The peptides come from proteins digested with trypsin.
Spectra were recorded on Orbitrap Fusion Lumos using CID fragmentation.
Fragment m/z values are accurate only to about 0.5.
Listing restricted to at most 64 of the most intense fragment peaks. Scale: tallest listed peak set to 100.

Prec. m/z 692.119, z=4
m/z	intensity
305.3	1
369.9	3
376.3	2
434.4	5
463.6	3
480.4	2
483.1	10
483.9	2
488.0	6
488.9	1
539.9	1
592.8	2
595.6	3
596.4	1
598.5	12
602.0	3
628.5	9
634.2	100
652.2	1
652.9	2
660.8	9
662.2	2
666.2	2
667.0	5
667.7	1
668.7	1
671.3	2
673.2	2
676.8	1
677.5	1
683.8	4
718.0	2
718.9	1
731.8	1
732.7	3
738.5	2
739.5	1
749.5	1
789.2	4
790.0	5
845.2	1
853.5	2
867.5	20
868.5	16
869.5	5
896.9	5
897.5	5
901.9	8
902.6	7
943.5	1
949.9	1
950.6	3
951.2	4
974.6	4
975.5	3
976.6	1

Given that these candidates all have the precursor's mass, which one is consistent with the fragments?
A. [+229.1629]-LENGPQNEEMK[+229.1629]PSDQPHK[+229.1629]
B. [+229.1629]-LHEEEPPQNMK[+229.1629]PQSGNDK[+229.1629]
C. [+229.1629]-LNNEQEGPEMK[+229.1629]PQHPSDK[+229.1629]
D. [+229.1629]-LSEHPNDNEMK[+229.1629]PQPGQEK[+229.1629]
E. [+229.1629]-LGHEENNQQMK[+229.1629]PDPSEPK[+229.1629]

The answer is B. Matched fragment ions of the b and y series: 8 for A, 23 for B, 2 for C, 2 for D and 6 for E.

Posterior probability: 0.99
Annotation: b5 867.5 | b6++ 483.1 | b5++ 434.4 | y10++ 789.2 | y7 974.6 | b4++ 369.9